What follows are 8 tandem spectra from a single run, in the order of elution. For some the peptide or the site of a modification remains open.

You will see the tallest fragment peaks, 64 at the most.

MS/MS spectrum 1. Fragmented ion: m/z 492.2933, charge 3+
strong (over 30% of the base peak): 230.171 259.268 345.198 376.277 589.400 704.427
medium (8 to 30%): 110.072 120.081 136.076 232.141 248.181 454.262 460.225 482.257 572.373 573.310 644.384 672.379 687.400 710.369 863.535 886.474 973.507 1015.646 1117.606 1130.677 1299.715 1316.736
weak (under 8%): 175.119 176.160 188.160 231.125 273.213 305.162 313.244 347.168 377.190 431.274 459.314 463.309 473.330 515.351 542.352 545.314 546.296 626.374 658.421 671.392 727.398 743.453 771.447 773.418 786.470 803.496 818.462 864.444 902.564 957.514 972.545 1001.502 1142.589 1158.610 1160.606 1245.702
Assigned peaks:
tag ion: 230.17
b(1): 345.20
y(1): 376.28
b(2): 460.23
y(2)-NH3: 515.35
a(3): 545.31
y(3)-NH3: 572.37
b(3): 573.31
y(3): 589.40
a(4): 644.38
b(4): 672.38
y(4)-NH3: 687.40
y(4): 704.43
a(5): 743.45
b(5): 771.45
y(5)-NH3: 786.47
y(5): 803.50
b(6): 886.47
y(6): 902.56
y(7): 1015.65
y(8): 1130.68
Candidates, best first:
#1 (+229.16)-N(+0.98)DIVVDGRK(+229.16)	99%

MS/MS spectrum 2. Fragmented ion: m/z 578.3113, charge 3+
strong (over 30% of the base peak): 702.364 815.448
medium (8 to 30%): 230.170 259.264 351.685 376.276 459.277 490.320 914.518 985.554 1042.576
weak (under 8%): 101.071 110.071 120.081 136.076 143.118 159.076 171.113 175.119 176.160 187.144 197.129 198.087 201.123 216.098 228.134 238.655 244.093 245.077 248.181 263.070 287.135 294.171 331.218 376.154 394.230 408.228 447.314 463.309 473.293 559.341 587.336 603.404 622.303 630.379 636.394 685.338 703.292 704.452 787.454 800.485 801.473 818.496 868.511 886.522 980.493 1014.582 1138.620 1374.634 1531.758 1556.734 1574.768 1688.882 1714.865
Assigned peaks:
imm. Q: 101.07
b(2): 159.08
tag ion: 230.17
b(3): 287.14
y(1): 376.28
y(2)-NH3: 473.29
y(2): 490.32
y(3): 603.40
b(7): 703.29
y(4): 704.45
y(5)-H2O: 800.49
y(5)-NH3: 801.47
y(5): 818.50
Candidates, best first:
#1 TGQTADEVLNTLNK(+229.16)	90%

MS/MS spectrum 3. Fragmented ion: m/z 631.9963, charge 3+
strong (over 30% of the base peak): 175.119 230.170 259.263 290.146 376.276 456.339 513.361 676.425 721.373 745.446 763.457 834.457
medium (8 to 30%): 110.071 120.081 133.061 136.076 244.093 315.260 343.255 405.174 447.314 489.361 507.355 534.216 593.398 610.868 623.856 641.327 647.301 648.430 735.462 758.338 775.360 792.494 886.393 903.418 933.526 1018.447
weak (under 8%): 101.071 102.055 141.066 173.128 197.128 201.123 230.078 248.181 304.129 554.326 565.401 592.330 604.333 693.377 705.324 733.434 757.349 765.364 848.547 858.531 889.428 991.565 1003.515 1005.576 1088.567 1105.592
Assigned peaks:
imm. Q: 101.07
imm. E: 102.06
imm. Y: 136.08
internal SI-CO: 173.13
y(1): 175.12
internal SI: 201.12
tag ion: 230.17
internal N(+0.98)Q: 244.09
y(2): 290.15
a(1): 315.26
b(1): 343.26
y(3): 405.17
b(2): 456.34
b(3): 513.36
y(4): 534.22
y(5): 647.30
a(4): 648.43
b(4): 676.43
a(5): 735.46
b(5)-H2O: 745.45
y(6)-H2O: 757.35
y(6)-NH3: 758.34
b(5): 763.46
y(6): 775.36
b(6)-H2O: 858.53
y(7)-NH3: 886.39
y(7): 903.42
b(7): 991.57
y(8): 1018.45
Candidates, best first:
#1 (+229.16)-LLGYSIN(+0.98)QQIEN(+0.98)DR	99%

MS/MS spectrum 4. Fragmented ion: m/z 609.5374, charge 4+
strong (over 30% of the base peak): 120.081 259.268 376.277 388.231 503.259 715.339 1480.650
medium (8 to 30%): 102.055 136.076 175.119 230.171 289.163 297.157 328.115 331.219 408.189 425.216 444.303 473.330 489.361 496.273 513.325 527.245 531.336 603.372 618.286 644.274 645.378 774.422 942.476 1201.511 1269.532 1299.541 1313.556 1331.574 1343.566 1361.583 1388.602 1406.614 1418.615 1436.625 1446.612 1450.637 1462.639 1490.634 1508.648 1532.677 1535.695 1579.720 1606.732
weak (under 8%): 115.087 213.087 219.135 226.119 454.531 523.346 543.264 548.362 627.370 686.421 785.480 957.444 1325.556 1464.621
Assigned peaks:
imm. E: 102.06
imm. F: 120.08
y(1): 175.12
internal PD: 213.09
tag ion: 230.17
y(3): 289.16
internal PDD: 328.12
b(1): 331.22
y(4): 388.23
b(2): 444.30
y(5): 503.26
b(3)-H2O: 513.33
b(3): 531.34
y(6): 618.29
b(4)-H2O: 627.37
b(4): 645.38
y(7): 715.34
b(5): 774.42
b(7)-H2O: 942.48
b(10)-H2O: 1343.57
b(10): 1361.58
a(11): 1480.65
b(11)-H2O: 1490.63
b(11): 1508.65
y(14): 1532.68
Candidates, best first:
#1 (+229.16)-TLSNEEGFESFVIPDDVGGR and a calcium ion in place of two protons (+37.947 Da), position not fixed by the fragments	90%

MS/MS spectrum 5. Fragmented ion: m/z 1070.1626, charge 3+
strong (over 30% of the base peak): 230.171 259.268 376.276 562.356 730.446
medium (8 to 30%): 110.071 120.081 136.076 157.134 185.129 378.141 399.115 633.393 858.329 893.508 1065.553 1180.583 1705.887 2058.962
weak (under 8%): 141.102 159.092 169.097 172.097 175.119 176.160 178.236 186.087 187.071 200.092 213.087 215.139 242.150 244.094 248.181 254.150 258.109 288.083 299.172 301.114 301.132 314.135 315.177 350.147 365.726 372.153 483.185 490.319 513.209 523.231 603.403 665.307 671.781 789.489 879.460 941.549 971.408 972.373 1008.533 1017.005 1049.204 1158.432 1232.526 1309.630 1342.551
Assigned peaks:
imm. H: 110.07
imm. F: 120.08
imm. Y: 136.08
internal PA-CO: 141.10
a(2): 157.13
imm. W: 159.09
internal PA: 169.10
b(2): 185.13
internal NA: 186.09
internal GE: 187.07
internal PD: 213.09
tag ion: 230.17
b(3): 242.15
internal EN: 244.09
internal AGE: 258.11
internal NAI: 299.17
internal GEN: 301.11
internal YH: 301.13
y(4)++: 365.73
internal AGEN: 372.15
y(1): 376.28
internal HTED: 483.19
internal PDYH: 513.21
y(2): 562.36
y(3): 633.39
b(12)++: 671.78
y(4): 730.45
y(5): 893.51
y(6): 1008.53
y(7): 1065.55
b(12): 1342.55
Candidates, best first:
#1 IAGENPDYHTEDLFNAIENGDYPAWK(+229.16)	90%

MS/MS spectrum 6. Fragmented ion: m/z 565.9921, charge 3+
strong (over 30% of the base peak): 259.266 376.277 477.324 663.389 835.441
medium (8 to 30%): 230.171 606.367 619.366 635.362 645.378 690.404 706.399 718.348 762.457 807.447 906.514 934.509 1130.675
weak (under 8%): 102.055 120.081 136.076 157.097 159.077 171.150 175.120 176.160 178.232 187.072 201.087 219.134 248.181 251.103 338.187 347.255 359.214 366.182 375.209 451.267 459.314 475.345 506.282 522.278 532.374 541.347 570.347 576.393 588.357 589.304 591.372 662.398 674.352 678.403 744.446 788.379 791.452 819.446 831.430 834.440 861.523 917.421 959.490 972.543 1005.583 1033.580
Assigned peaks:
imm. E: 102.06
imm. F: 120.08
imm. Y: 136.08
tag ion: 230.17
b(1): 359.21
y(1): 376.28
b(2): 506.28
a(3): 591.37
b(3): 619.37
a(4): 678.40
b(4): 706.40
Candidates, best first:
#1 (+229.16)-EFISAITYYK(+229.16) picked at isotope +3	25%
#2 (+229.16)-M(+15.99)VSRAVESSQK(+229.16)	5%
More than one peptide fits the precursor and some of the fragments.

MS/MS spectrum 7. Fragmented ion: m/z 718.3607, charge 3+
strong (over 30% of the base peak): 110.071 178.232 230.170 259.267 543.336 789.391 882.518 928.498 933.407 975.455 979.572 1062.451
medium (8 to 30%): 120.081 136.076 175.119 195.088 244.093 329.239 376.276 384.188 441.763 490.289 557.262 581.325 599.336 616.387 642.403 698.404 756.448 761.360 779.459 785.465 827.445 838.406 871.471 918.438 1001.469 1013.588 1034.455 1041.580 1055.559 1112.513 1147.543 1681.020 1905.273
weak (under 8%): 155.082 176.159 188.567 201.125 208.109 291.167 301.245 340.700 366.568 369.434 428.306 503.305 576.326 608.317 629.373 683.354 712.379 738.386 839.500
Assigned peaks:
imm. H: 110.07
imm. F: 120.08
internal GP: 155.08
y(1): 175.12
internal HG: 195.09
tag ion: 230.17
internal GEG: 244.09
a(1): 301.25
b(1): 329.24
y(3)-NH3: 384.19
b(2): 428.31
b(3): 543.34
b(4): 642.40
b(5): 756.45
y(7): 789.39
b(6): 871.47
y(8): 918.44
b(7): 928.50
y(9): 975.46
a(8): 1013.59
b(8): 1041.58
y(10): 1112.51
Candidates, best first:
#1 (+229.16)-VVDVNN(+0.98)GLHGEGPFSPER	90%

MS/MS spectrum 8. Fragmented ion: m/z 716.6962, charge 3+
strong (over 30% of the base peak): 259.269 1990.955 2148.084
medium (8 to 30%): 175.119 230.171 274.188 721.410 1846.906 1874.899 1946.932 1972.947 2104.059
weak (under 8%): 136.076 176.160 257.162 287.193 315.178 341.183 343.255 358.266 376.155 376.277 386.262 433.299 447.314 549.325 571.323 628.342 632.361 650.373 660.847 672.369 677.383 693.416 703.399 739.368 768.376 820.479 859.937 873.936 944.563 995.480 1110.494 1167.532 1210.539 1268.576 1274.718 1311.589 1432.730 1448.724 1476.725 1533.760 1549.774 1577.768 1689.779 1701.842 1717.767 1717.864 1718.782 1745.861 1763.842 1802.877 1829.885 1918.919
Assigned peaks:
imm. Y: 136.08
y(1): 175.12
tag ion: 230.17
y(2)-NH3: 257.16
y(2): 274.19
b(1): 287.19
a(2): 358.27
b(2): 386.26
b(3): 549.33
y(5): 571.32
b(4)-H2O: 632.36
b(4): 650.37
y(6): 672.37
a(5): 693.42
b(5)-H2O: 703.40
b(5): 721.41
b(6): 820.48
y(11)-NH3: 1210.54
y(12)-NH3: 1311.59
a(12): 1448.72
b(12): 1476.73
a(13): 1549.77
b(13): 1577.77
a(15): 1717.86
b(15): 1745.86
a(16): 1846.91
b(16): 1874.90
p: 2148.08
Candidates, best first:
#1 (+229.16)-GVYTAVTGPSYETPAEVR, carrying a sodium ion in place of a proton (+21.982 Da) at an undetermined site	90%

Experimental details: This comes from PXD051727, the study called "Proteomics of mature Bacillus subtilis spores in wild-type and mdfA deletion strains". The sample was prepared from Bacillus subtilis PY79. Conditions of this sample: strain: PY79; material: mature spores; extract: high pH reversed-phase peptide fraction; fraction: 2. The digesting enzyme was trypsin. The data come from Orbitrap Fusion.